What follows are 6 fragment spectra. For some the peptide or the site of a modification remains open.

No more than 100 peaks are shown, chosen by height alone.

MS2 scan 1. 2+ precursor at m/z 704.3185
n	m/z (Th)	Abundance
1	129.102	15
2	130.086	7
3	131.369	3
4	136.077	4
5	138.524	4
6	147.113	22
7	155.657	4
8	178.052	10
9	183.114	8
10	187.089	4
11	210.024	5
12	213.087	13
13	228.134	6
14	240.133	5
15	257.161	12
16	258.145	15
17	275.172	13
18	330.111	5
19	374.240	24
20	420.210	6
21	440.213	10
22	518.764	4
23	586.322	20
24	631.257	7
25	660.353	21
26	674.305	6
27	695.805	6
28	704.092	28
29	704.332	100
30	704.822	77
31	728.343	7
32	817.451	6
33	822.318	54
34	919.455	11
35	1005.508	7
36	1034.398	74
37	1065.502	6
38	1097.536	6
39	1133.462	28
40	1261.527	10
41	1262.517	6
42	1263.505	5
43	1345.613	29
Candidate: MID[-18.0106]M[+15.9949]GFEPDVQK
Conf.: very low, 30%
Alternative assignments: M[+15.9949]ID[-18.0106]MGFEPDVQK (very low, 5%)
Localization is not certain.
Neutral mass: 1406.622 Da
Annotation, taking the likeliest candidate: 129.10 (y1-H2O+) | 130.09 (y1-NH3+) | 147.11 (y1+) | 213.09 (PD internal) | 228.13 (VQ internal) | 257.16 (y2-H2O+) | 258.15 (y2-NH3+) | 275.17 (y2+) | 374.24 (y3+) | 440.21 (PDVQ internal) | 586.32 (y5+) | 695.81 (p-NH3++) | 822.32 (b7+) | 919.46 (y8+) | 1034.40 (b9+) | 1133.46 (b10+) | 1261.53 (b11+)

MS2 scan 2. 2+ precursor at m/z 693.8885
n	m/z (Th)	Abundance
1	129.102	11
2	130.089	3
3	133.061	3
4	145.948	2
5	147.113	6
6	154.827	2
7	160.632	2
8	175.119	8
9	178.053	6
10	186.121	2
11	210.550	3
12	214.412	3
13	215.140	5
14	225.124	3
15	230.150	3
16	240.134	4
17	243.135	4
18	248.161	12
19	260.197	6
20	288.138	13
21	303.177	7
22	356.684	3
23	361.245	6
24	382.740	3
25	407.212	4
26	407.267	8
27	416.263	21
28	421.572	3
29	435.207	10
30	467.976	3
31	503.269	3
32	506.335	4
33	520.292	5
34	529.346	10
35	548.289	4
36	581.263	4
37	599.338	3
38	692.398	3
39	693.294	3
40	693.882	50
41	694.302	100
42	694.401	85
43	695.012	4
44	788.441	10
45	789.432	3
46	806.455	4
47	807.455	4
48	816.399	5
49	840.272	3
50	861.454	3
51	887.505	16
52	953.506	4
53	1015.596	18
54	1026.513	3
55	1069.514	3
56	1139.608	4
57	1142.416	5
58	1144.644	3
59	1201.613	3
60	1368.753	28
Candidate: ELEKVCNPIITK
Conf.: very high, 99%
Theoretical neutral mass: 1385.7588 Da; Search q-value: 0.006; Neutral mass: 1385.762 Da
Annotation: 129.10 (y1-H2O+) | 130.09 (y1-NH3+) | 147.11 (y1+) | 215.14 (a2+) | 225.12 (b2-H2O+) | 230.15 (y2-H2O+) | 243.14 (b2+) | 248.16 (y2+) | 361.25 (y3+) | 599.34 (b5+) | 788.44 (y7+) | 816.40 (b7+) | 887.51 (y8+) | 1015.60 (y9+) | 1026.51 (b9+) | 1139.61 (b10+) | 1144.64 (y10+)

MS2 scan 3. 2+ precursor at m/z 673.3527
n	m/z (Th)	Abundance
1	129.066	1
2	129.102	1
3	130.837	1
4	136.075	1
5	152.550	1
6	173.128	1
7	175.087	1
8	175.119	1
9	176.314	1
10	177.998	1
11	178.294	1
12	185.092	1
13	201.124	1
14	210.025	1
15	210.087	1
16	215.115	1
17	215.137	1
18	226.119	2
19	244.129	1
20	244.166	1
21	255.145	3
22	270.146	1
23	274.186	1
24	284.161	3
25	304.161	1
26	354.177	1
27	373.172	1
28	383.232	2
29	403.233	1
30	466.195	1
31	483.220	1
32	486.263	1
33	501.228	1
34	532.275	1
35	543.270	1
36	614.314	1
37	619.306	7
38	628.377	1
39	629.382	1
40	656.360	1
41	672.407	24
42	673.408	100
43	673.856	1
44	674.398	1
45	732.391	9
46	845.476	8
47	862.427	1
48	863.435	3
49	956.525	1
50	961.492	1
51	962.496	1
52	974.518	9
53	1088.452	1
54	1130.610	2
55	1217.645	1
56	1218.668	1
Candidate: GASK[+27.9949]EILSEVER
Conf.: high, 90%
Theoretical neutral mass: 1344.6885 Da; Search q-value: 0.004; Neutral mass: 1344.691 Da
Annotation: 129.07 (b2+) | 173.13 (LS-CO internal) | 175.12 (y1+) | 201.12 (LS internal) | 226.12 (SK[+27.9949]-H2O internal) | 244.13 (SK[+27.9949] internal) | 304.16 (y2+) | 354.18 (b4-H2O+) | 373.17 (SK[+27.9949]E internal) | 403.23 (y3+) | 483.22 (b5-H2O+) | 501.23 (b5+) | 532.28 (y4+) | 614.31 (b6+) | 619.31 (y5+) | 732.39 (y6+) | 845.48 (y7+) | 974.52 (y8+) | 1130.61 (y9+) | 1217.65 (y10+)

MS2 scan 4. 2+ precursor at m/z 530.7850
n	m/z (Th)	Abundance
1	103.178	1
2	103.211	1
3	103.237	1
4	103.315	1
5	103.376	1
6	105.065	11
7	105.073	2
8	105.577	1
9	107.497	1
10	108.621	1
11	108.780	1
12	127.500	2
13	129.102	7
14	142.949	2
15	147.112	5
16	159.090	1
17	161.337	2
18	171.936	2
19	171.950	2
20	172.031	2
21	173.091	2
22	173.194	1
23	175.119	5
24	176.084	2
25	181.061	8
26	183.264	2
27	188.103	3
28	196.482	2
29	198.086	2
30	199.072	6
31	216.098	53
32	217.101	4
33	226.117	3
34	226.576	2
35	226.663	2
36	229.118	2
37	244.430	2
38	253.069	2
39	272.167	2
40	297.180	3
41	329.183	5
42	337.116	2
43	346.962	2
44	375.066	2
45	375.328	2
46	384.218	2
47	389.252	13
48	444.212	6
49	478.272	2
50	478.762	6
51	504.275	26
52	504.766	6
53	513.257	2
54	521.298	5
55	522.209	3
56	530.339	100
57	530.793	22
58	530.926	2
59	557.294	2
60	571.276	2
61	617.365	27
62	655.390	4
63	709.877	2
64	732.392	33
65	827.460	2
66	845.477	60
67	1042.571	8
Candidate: SQLDIN[+0.9840]NKK
Conf.: very high, 98%
Theoretical neutral mass: 1059.5560 Da; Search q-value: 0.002; Neutral mass: 1059.555 Da
Annotation: 129.10 (y1-H2O+) | 147.11 (y1+) | 188.10 (a2+) | 198.09 (b2-H2O+) | 199.07 (b2-NH3+) | 216.10 (b2+) | 217.10 (b2+ 13C) | 229.12 (LD internal) | 329.18 (b3+) | 389.25 (y3+) | 444.21 (b4+) | 478.27 (y8-H2O++) | 478.76 (y8-NH3++) | 504.28 (y4+) | 557.29 (b5+) | 617.37 (y5+) | 732.39 (y6+) | 827.46 (y7-H2O+) | 845.48 (y7+)

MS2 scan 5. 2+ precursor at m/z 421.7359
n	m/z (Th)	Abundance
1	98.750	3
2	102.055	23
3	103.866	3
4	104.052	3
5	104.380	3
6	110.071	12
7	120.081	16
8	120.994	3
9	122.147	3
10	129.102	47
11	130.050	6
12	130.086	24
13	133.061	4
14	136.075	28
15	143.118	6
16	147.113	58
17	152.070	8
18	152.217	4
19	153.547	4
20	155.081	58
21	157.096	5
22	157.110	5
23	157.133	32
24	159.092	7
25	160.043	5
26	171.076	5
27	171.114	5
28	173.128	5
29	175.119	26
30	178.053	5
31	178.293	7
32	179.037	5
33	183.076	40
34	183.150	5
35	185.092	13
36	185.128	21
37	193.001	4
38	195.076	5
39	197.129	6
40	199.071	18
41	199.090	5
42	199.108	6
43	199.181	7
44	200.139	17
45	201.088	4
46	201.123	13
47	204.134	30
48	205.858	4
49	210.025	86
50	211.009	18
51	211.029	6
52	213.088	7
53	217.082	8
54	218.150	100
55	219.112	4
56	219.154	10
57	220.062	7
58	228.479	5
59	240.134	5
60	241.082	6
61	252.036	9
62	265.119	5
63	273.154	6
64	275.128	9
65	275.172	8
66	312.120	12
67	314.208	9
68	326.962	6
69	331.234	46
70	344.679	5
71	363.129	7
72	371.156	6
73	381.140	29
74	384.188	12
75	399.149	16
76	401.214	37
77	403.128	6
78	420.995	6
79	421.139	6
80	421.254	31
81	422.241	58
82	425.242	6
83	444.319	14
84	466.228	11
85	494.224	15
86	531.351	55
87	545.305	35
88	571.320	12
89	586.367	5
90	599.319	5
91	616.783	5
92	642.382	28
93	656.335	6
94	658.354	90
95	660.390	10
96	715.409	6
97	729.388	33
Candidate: EAE[-18.0106]SLIAK
Conf.: moderate, 65%
Alternative assignments: E[-18.0106]AESLIAK (very low, 20%)
Localization is not certain.
Neutral mass: 841.457 Da
Annotation, taking the likeliest candidate: 102.06 (a1+) | 129.10 (y1-H2O+) | 130.09 (y1-NH3+) | 147.11 (y1+) | 183.08 (b2-H2O+) | 200.14 (y2-H2O+) | 201.09 (b2+) | 201.12 (y2-NH3+) | 218.15 (y2+) | 219.15 (y2+ 13C) | 312.12 (b3+) | 314.21 (y3-NH3+) | 331.23 (y3+) | 371.16 (a4+) | 381.14 (b4-H2O+) | 399.15 (b4+) | 425.24 (E[-18.0106]SLI internal) | 444.32 (y4+) | 494.22 (b5-H2O+) | 531.35 (y5+) | 642.38 (y6+)

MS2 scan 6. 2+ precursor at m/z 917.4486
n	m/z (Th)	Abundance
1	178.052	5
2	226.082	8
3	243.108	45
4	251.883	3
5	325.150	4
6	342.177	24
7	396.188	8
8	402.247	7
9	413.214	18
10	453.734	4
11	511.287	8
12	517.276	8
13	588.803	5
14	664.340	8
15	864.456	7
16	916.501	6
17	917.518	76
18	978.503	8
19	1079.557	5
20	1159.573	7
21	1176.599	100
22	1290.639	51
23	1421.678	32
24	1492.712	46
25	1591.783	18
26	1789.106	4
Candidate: NQVAMNPTNTVFDAK[+27.9949]R
Conf.: high, 90%
Theoretical neutral mass: 1832.8839 Da; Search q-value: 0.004; Neutral mass: 1832.883 Da
Annotation: 226.08 (b2-NH3+) | 243.11 (b2+) | 325.15 (b3-NH3+) | 342.18 (b3+) | 396.19 (b4-NH3+) | 402.25 (y3+) | 413.21 (b4+) | 517.28 (y4+) | 588.80 (y10++) | 664.34 (y5+) | 864.46 (y7+) | 978.50 (y8+) | 1079.56 (y9+) | 1159.57 (y10-NH3+) | 1176.60 (y10+) | 1290.64 (y11+) | 1421.68 (y12+) | 1492.71 (y13+) | 1591.78 (y14+)

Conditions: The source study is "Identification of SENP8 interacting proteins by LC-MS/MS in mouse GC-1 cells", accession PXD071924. The sample was taken from Mus musculus. Digestion enzyme: trypsin. The mass spectrometer was Orbitrap Fusion Lumos. Fragments with a clear isotope pattern were recalculated as singly charged ions.